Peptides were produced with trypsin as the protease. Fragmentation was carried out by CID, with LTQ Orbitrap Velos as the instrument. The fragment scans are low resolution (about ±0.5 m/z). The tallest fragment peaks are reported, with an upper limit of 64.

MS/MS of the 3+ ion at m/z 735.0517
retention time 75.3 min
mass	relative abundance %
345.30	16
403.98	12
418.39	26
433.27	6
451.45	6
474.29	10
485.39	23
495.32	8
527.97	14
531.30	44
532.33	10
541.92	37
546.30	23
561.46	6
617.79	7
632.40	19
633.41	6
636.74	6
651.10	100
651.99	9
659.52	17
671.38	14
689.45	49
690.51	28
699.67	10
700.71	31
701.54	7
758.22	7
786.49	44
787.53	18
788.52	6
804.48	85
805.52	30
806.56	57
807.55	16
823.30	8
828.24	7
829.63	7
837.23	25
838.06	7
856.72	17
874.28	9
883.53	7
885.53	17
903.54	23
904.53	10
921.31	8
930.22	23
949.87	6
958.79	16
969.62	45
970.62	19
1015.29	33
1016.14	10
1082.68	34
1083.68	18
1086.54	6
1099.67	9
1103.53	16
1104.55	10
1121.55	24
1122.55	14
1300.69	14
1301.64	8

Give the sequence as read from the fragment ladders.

The precursor at m/z 735.0517 with charge 3+ has a neutral mass of 2202.133 Da.

Series: y; read from: C-terminus; start: water plus a proton (19.018):
y? 345.30: +326.28 = a mass that would fit Y + Y
y? 474.29: +128.99 = E
y? 531.30: +57.01 = G
y? 632.40: +101.10 = T
y? 689.45: +57.05 = G
y? 804.48: +115.03 = D
y? 903.54: +99.06 = V
y? 1121.55: +218.01 = a gap consistent with A + F, or A + M(+15.99), or M + S
MH+ - last y ion: 1081.59 = a stretch of undetermined residues

b ladder as read from the N-terminus, with a proton (1.007) as the base:
b1 418.39: +417.38 = L/I with the terminal +304.21
b2 546.30: +127.91 = Q
b3 659.52: +113.22 = L/I
b4 806.56: +147.04 = a mass that would fit F, or M(+15.99)
b5 969.62: +163.06 = Y
b6 1082.68: +113.06 = L/I
b? 1300.69: +218.01 = a gap consistent with A + F, or A + M(+15.99), or M + S

Combined: [+304.2054]-LQL[147.04 Da]YL[218.01 Da]VDGTGE[326.28 Da]. These steps give only the mass of each gap. Mass does not tell L from I, so L stands for either.

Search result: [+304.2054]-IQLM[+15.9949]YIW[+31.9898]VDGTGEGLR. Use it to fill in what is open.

- M[+15.9949]: calculated 147.035, observed 147.04
- W[+31.9898]: calculated 218.069, observed 218.01
- GLR: calculated 326.207, observed 326.28
The peptide's calculated mass is 2202.130 Da.

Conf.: good
Matched peaks:
345.30	y3
403.98	b4++
418.39	b1
474.29	y4
485.39	b5++
531.30	y5
532.33	y5 isotope
541.92	b6++
546.30	b2
561.46	y10++
617.79	y11++
632.40	y6
633.41	y6 isotope
651.10	b7++
659.52	b3
671.38	y7-H2O
689.45	y7
690.51	y7 isotope
699.67	y12++
700.71	b8++
758.22	b9++
786.49	b10++
804.48	y8
805.52	y8 isotope
806.56	b4
807.55	b4 isotope
828.24	b11-H2O++
829.63	y14++
837.23	b11++
856.72	b12-H2O++
903.54	y9
904.53	y9 isotope
930.22	b13++
958.79	b14++
969.62	b5
970.62	b5 isotope
1015.29	b15++
1082.68	b6
1083.68	b6 isotope
1103.53	y10-H2O
1104.55	y10-H2O isotope
1121.55	y10
1122.55	y10 isotope
1300.69	b7
1301.64	b7 isotope